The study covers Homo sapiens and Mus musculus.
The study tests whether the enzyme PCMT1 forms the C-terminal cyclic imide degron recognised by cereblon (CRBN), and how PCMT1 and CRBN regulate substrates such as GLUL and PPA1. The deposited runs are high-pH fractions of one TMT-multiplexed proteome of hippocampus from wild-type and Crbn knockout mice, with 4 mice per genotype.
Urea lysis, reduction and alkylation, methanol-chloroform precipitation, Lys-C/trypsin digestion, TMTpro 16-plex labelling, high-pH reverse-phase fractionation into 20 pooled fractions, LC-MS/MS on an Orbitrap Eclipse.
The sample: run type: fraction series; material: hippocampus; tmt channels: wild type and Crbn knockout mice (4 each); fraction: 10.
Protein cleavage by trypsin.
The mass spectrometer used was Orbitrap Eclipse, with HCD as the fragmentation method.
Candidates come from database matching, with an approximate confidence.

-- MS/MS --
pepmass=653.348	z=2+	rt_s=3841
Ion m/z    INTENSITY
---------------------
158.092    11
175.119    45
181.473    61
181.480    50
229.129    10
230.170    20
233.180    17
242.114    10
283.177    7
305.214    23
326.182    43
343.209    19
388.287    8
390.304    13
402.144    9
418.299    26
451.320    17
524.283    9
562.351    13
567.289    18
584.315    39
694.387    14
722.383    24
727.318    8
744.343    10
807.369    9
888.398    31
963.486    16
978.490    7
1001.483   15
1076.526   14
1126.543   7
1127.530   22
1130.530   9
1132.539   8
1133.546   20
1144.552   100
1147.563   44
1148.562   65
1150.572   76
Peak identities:
175.119	y1
326.182	y3-NH3
584.315	y6
888.398	y9
418.299	b1
722.383	b4
305.214	intact tag
343.209	y3
567.289	y6-NH3
963.486	b7
694.387	a4
562.351	b3
390.304	a1
158.092	y1-NH3
242.114	int(PGS)
744.343	y7
229.129	y2-NH3
402.144	int(GSC(cam)P)
727.318	y7-NH3
Likeliest peptide: (tmtpro)-LGSC(cam)PGSPAR
P(correct): 99%
PTMs: a TMTpro tag on the N-terminus and carbamidomethylation on C4; Elemental formula: C48[13C]7H93N15[15N]2O17S; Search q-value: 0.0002; From protein: NAC-alpha domain-containing protein 1 (Nacad, Q5SWP3); Position in protein: 1071-1080; Precursor neutral mass: 1304.681 Da; Residues whose order the peaks leave open: G2-S3, P5-S7, P8-A9